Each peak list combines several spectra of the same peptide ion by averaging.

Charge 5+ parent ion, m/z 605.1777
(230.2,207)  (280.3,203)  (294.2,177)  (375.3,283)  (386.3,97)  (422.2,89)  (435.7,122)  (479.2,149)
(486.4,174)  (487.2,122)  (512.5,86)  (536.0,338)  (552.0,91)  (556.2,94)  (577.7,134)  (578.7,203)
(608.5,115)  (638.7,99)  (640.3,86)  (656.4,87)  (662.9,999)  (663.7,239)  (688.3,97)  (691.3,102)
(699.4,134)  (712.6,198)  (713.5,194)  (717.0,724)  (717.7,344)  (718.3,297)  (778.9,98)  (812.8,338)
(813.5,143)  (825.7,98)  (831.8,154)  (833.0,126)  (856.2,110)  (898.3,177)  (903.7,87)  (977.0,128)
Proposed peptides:
  (tmt)-K(tmt)PSVTVIQGPK(tmt)PGK(tmt)PTDLSR (prob. 99%)
Cleavages seen: 8 of 19; Order not shown by the fragments: P2-S3, I7-Q8, G9-K14, P15-D17, L18-R20
Peak annotations:
(230.2,207)(?)  (280.3,203)(?)  (294.2,177)(b(1)^2)  (375.3,283)(y(3))  (386.3,97)(b(3)^2)  (422.2,89)(?)  (435.7,122)(b(4)^2)  (479.2,149)(?)
(486.4,174)(b(5)^2)  (487.2,122)(?)  (512.5,86)(?)  (536.0,338)(b(6)^2)  (552.0,91)(?)  (556.2,94)(?)  (577.7,134)(?)  (578.7,203)(?)
(608.5,115)(?)  (638.7,99)(?)  (640.3,86)(?)  (656.4,87)(b(8)^2 or a(2))  (662.9,999)(?)  (663.7,239)(?)  (688.3,97)(y(6))  (691.3,102)(?)
(699.4,134)(?)  (712.6,198)(?)  (713.5,194)(?)  (717.0,724)(?)  (717.7,344)(?)  (718.3,297)(?)  (778.9,98)(y(10)^2 or b(14)^3)  (812.8,338)(y(19)^3)
(813.5,143)(?)  (825.7,98)(?)  (831.8,154)(?)  (833.0,126)(?)  (856.2,110)(y(12)^2)  (898.3,177)(?)  (903.7,87)(?)  (977.0,128)(y(14)^2)

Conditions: The sample analysed here came from Zea mays. Peptides were fragmented with CID. Fragment m/z values are accurate only to about 0.5.